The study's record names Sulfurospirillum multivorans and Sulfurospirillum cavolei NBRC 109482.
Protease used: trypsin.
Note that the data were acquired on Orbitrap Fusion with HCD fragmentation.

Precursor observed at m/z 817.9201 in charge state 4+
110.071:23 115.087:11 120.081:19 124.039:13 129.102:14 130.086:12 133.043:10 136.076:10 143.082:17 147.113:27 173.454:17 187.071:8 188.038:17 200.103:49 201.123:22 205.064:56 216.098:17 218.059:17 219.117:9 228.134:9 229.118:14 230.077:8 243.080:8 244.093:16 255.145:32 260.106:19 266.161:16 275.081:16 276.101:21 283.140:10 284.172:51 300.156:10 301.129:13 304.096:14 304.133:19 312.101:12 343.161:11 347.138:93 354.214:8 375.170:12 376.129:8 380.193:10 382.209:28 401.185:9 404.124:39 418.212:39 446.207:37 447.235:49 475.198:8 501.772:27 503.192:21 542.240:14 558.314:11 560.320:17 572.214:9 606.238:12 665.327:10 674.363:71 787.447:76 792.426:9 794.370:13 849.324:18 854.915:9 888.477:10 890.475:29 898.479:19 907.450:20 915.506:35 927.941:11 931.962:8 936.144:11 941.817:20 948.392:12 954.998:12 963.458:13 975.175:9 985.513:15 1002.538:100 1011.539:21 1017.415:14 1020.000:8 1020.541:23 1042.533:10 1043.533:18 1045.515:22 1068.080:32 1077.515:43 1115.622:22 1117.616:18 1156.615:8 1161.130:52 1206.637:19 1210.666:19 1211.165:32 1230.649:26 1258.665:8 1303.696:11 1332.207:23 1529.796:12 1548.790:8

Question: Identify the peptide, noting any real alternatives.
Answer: AAGM(+15.99)VC(+57.02)GGEVSVLLEHIDALDISQLNIYHK
How sure: 0.90
Other contenders: none in contention

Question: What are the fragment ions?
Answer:
* 1002.538 = y8
* 347.138 = b4
* 787.447 = y6
* 674.363 = y5
* 205.064 = GM(+15.99) internal
* 1161.130 = y20++
* 284.172 = y2
* 200.103 = b3
* 447.235 = y3
* 1077.515 = b21++
* 404.124 = C(+57.02)GGE internal
* 418.212 = a5
* 446.207 = b5
* 915.506 = y7
* 1068.080 = y18++
* 1211.165 = y21++ isotope
* 890.475 = y15++
* 382.209 = b5-CH4SO
* 147.113 = y1
* 501.772 = y8++
* 1230.649 = y10
* 110.071 = immonium H
* 1332.207 = y24++
* 201.123 = IS internal
* 1115.622 = y9
* 1011.539 = y17++
* 276.101 = AGM(+15.99) internal
* 941.817 = y25+++
* 260.106 = VC(+57.02) internal
* 898.479 = y7-NH3
* 1210.666 = y21++
* 304.133 = GM(+15.99)V internal
* 849.324 = b9
* 1117.616 = y19++
* 218.059 = C(+57.02)G internal
* 560.320 = y4
* 143.082 = b2
* 216.098 = SQ internal
* 266.161 = y2-H2O
* 275.081 = C(+57.02)GG internal
* 244.093 = GGE internal
* 985.513 = y8-NH3
* 229.118 = EV internal
* 129.102 = y1-H2O
* 542.240 = b6-CH4SO
* 1017.415 = b11-H2O
* 963.458 = b19++
* 301.129 = YH internal
* 948.392 = b10
* 130.086 = y1-NH3
* 375.170 = AGM(+15.99)V internal
* 1529.796 = y13
* 954.998 = y16++
* 606.238 = b6
* 343.161 = GGEV internal
* 558.314 = y9++
* 115.087 = a2
* 1303.696 = y23++
* 927.941 = b18++
* 136.076 = immonium Y
* 133.043 = immonium C(cam)
* 888.477 = y24+++
* 283.140 = b4-CH4SO
* 380.193 = LEH internal
* 300.156 = IDA internal
* 228.134 = LN internal
* 187.071 = GE internal
* 1020.000 = b20++

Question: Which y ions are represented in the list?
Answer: y1, y2, y3, y4, y5, y6, y7, y8, y9, y10, y13, y15, y16, y17, y18, y19, y20, y21, y23, y24 and y25.

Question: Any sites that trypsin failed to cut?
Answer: Count: 0.